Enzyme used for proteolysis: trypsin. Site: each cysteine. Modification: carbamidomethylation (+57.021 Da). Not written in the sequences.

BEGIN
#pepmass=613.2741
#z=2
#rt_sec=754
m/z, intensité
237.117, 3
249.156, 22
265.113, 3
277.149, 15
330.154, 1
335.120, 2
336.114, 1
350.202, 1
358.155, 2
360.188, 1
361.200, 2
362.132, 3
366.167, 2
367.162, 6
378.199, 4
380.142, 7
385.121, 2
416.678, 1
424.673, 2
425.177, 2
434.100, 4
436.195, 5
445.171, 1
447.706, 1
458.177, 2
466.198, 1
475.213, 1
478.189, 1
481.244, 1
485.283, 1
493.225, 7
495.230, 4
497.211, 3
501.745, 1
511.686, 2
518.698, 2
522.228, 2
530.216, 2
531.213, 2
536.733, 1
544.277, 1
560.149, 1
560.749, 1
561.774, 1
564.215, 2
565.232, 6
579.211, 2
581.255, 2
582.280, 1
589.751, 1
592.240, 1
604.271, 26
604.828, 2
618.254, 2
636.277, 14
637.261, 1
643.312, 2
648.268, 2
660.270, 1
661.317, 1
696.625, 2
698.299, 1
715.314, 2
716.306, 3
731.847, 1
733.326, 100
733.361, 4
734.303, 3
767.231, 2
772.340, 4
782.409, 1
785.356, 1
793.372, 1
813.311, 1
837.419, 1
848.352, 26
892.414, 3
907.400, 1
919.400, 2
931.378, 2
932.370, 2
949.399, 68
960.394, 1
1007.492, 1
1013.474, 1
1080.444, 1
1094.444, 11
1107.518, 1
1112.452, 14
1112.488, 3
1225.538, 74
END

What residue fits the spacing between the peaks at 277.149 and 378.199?
The residue mass of threonine (T) is 101.048, which matches the gap of 101.050.

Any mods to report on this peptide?
Modifications to report: none.

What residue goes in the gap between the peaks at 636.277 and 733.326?
The interval measures 97.049 and matches proline (P), residue mass 97.053.

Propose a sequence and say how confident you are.
IYTDPAECTR (0.99)

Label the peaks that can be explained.
249.156 = a2, 277.149 = b2, 350.202 = a3, 358.155 = y6-H2O++, 360.188 = b3-H2O, 362.132 = internal-YTD-H2O, 367.162 = y6++, 378.199 = b3, 380.142 = internal-YTD, 424.673 = y7++, 436.195 = y3, 466.198 = y8-H2O++, 475.213 = b4-H2O, 493.225 = b4, 565.232 = y4, 604.271 = precursor-H2O++, 618.254 = y5-H2O, 636.277 = y5, 643.312 = b6-H2O, 661.317 = b6, 715.314 = y6-H2O, 716.306 = y6-NH3, 733.326 = y6, 772.340 = b7-H2O, 848.352 = y7, 931.378 = y8-H2O, 932.370 = b8-H2O, 949.399 = y8, 1094.444 = y9-H2O, 1112.452 = y9, 1225.538 = precursor

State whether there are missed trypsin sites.
It has none.